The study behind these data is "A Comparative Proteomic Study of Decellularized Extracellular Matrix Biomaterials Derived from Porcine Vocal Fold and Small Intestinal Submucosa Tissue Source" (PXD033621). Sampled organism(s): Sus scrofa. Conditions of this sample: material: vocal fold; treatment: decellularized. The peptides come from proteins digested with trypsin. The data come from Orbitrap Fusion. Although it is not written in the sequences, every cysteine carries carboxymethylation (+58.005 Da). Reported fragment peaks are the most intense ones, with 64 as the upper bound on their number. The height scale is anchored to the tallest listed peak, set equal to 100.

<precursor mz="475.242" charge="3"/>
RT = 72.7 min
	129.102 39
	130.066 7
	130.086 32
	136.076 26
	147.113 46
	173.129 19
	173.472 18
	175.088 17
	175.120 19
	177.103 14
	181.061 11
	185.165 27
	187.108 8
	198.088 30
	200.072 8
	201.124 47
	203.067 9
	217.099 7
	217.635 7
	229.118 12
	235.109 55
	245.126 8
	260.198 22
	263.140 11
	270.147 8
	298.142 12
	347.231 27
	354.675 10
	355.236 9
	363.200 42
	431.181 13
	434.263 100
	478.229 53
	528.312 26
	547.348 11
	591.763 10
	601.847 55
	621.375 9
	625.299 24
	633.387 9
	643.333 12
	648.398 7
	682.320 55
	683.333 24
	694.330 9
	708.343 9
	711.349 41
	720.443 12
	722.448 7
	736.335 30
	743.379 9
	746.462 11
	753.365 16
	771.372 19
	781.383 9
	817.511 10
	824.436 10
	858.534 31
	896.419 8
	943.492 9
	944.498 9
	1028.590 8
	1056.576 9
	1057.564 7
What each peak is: 175.120 y1 | 185.165 a2 | 245.126 y2-NH3 | 363.200 y3 | 431.181 int DSLD | 478.229 y4 | 528.312 b5 | 625.299 y5 | 643.333 b6 | 682.320 y6 | 781.383 y7 | 896.419 y8
Rank 1: LVDSLDVGFDTSR (almost certain, 99%)
PTMs: none; Formula: C61H98N16O23; Calculated monoisotopic mass: 1422.6991 Da; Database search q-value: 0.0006